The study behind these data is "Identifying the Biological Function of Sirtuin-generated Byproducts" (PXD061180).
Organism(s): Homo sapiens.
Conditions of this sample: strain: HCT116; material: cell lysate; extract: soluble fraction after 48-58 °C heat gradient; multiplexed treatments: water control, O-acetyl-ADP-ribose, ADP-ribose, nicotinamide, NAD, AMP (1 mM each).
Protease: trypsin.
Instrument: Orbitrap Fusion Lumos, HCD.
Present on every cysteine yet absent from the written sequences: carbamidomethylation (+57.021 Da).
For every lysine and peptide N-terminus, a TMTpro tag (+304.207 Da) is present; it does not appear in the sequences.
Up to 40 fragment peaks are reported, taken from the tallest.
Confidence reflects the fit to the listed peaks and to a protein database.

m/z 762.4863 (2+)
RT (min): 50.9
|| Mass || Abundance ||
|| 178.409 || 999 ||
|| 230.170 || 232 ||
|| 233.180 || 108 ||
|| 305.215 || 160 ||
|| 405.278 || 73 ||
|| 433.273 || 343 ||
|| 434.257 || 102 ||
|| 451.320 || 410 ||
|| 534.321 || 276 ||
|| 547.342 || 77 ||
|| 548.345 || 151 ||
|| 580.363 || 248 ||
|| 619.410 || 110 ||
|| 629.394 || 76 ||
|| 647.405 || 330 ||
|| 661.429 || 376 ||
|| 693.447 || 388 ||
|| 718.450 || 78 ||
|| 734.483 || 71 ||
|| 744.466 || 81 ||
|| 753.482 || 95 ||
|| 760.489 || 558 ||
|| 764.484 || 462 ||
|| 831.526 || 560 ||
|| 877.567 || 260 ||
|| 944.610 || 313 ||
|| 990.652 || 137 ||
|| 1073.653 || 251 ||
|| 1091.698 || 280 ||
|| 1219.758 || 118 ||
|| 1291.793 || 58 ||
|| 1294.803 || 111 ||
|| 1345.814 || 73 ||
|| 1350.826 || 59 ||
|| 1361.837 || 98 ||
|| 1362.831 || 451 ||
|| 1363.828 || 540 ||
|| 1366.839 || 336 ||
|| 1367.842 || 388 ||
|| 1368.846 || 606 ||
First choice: QTLLALEK
Estimated confidence: high
Theoretical neutral mass: 1522.9580 Da | Precursor error: +0.0 ppm | Backbone bonds with an ion: 7 of 7 | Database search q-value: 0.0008 | Source protein: Mitotic checkpoint serine/threonine-protein kinase BUB1 beta (BUB1B, O60566) | Position in protein: 203-210 | Organism: Homo sapiens | Measured neutral mass: 1522.958 Da
Fragment matches:
305.215  tag ion
405.278  a1
433.273  b1
451.320  y1
534.321  b2
580.363  y2
619.410  a3
629.394  b3-H2O
647.405  b3
693.447  y3
753.482  precursor-H2O²⁺
760.489  b4
764.484  y4
831.526  b5
877.567  y5
944.610  b6
990.652  y6
1073.653  b7
1091.698  y7